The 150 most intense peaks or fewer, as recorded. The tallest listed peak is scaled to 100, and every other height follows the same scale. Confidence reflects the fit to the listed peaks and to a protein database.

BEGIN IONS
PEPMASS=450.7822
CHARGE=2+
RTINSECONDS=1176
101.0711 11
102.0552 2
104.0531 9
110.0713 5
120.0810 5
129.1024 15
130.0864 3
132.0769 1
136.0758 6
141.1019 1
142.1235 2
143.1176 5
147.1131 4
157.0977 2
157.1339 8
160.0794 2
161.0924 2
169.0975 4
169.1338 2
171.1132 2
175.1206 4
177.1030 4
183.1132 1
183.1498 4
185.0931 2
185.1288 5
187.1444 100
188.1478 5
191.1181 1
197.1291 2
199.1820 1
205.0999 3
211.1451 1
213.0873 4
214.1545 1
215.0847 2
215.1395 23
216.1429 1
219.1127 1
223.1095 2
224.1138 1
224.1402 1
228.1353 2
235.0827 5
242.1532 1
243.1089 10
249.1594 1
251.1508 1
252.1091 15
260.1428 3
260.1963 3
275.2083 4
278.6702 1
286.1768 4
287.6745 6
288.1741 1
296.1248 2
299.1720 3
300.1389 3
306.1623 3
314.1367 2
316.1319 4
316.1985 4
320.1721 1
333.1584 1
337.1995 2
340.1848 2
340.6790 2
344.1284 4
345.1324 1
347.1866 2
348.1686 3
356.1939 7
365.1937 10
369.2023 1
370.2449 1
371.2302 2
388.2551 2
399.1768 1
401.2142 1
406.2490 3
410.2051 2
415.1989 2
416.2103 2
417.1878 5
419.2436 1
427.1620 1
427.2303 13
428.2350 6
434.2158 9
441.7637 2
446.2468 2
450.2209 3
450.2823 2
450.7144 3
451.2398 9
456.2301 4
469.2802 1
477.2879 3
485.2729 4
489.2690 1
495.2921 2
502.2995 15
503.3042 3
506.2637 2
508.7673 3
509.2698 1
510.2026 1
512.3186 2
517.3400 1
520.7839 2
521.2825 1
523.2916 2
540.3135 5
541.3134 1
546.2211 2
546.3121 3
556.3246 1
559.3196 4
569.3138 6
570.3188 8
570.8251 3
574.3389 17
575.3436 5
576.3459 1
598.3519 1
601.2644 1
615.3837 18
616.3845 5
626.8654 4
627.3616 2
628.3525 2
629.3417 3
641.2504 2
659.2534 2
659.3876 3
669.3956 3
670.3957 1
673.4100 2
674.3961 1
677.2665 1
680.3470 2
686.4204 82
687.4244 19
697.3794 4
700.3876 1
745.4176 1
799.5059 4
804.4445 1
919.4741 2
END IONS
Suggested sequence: TLAINQIK, 0.99
PTMs: none
Mass error: +6.5 ppm
Share of listed intensity explained: 54%
Bonds covered: 7 of 7
Organism: Methanococcus maripaludis
Precursor neutral mass: 899.550 Da
Order not shown by the fragments: none
Peak labels: 187.1444 (a2), 686.4204 (y6), 215.1395 (b2), 687.4244 (y6 13C), 615.3837 (y5), 129.1024 (y1-H2O), 502.2995 (y4), 427.2303 (int AINQ), 101.0711 (Imm-Q), 243.1089 (int NQ), 157.1339 (int LA-CO), 356.1939 (int INQ), 428.2350 (int AINQ 13C), 188.1478 (a2 13C), 185.1288 (int LA), 616.3845 (y5 13C), 147.1131 (y1), 286.1768 (b3), 485.2729 (y4-NH3), 799.5059 (y7), 299.1720 (int AIN), 503.3042 (y4 13C), 260.1963 (y2), 669.3956 (y6-NH3), 130.0864 (y1-NH3), 228.1353 (int IN), 371.2302 (y3-NH3), 388.2551 (y3), 197.1291 (b2-H2O), 495.2921 (b5-H2O), 216.1429 (b2 13C), 370.2449 (y3-H2O), 469.2802 (int INQI), 670.3957 (y6-NH3 13C), 598.3519 (y5-NH3)
Likely also present: MTTPDMVPAMKK (3+, m/z 450.56): 275.2083 (y2), 406.2490 (y3), 477.2879 (y4), 546.2211 (b5), 574.3389 (y5), 673.4100 (y6), 677.2665 (b6), 804.4445 (y7), 919.4741 (y8)

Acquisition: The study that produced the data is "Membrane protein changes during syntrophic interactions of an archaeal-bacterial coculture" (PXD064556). Species listed for the study: Nitratidesulfovibrio vulgaris str. Hildenborough and Methanococcus maripaludis S2. Conditions of this sample: treatment: monoculture; material: whole cells; medium: CCMA medium, anaerobic, 37 °C; time: stationary phase. Digestion was done with trypsin. Peptides were fragmented with HCD and the spectra were recorded on Orbitrap Exploris 480.